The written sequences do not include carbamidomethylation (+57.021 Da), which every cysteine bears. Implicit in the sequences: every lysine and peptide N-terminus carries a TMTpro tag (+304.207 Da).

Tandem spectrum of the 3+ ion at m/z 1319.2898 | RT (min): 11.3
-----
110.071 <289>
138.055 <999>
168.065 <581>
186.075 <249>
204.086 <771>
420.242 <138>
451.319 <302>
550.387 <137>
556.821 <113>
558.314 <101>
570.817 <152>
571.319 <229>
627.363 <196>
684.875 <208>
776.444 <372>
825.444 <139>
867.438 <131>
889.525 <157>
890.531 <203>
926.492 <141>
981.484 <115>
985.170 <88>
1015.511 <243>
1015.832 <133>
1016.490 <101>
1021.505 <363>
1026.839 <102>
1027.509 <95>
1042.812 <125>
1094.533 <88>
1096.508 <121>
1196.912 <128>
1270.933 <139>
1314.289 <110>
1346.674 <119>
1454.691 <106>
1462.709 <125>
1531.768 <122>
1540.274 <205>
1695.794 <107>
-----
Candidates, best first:
1. DGSIVIHNLDYSDNGTFTCDVK, glycosylated (about 876 Da of glycan, composition uncertain), taking the precursor as the M+1 isotope peak [0.90]
Observed mass: 3954.848 Da
Explained peaks: 110.071 is imm. H, 138.055 is ox HexNAc fragment, 168.065 is ox HexNAc-2H2O, 186.075 is ox HexNAc-H2O, 204.086 is ox HexNAc, 420.242 is b1, 451.319 is y1, 550.387 is y2, 570.817 is b8(2+), 627.363 is b9(2+), 684.875 is b10(2+), 776.444 is b5, 825.444 is y4, 867.438 is b13(2+), 889.525 is b6, 926.492 is y5, 1026.839 is Y0(3+), 1094.533 is Y1(3+)

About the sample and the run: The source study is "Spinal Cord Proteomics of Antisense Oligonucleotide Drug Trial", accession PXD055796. Organism of origin: Homo sapiens. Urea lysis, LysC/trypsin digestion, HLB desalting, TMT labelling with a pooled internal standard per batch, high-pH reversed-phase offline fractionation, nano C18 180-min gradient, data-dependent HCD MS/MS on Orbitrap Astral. Sample details: run type: fraction series; material: spinal cord tissue; extract: high-pH reversed-phase peptide fraction; fraction: 58. Peptides were produced with trypsin as the protease. Precursors were fragmented using HCD; instrument: Orbitrap Astral.